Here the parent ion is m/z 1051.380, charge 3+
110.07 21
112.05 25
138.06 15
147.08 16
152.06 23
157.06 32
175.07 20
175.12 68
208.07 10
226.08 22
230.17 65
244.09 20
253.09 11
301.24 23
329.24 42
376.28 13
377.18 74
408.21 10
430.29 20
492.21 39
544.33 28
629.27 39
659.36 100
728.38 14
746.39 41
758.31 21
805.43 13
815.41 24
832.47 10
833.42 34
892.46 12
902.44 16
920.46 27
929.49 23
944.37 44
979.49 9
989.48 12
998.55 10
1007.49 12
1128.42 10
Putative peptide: (tmt)-VTNDSSSSSSSSSSDS(ph)DS(ph)DGEEHDSDR (prob. 15%); alternatively (tmt)-VTNDSSSSSS(ph)SSSSDSDS(ph)DGEEHDSDR (prob. 10%); alternatively (tmt)-VTNDSSSSSSSSSS(ph)DSDS(ph)DGEEHDSDR (prob. 10%); alternatively (tmt)-VTNDSSSSSSS(ph)SSSDSDS(ph)DGEEHDSDR (prob. 10%)
Neutral mass: 3151.118 Da
Fragment assignments (top candidate): 110.07 [immonium H]; 147.08 [SS-28 internal]; 157.06 [SS-18 internal]; 175.07 [SS internal]; 175.12 [y1]; 230.17 [intact tag]; 253.09 [HD internal]; 301.24 [a1]; 329.24 [b1]; 377.18 [y3]; 430.29 [b2]; 492.21 [y4]; 544.33 [b3]; 629.27 [y5]; 659.36 [b4]; 728.38 [b5-18]; 746.39 [b5]; 758.31 [y6]; 805.43 [a6]; 815.41 [b6-18]; 833.42 [b6]; 892.46 [a7]; 902.44 [b7-18]; 920.46 [b7]; 944.37 [y8]; 979.49 [a8]; 989.48 [b8-18]; 1007.49 [b8]; 1128.42 [y10-98]

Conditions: The sample was taken from Mus musculus. Conditions of this sample: strain: C57BL/6J; material: pancreatic islets.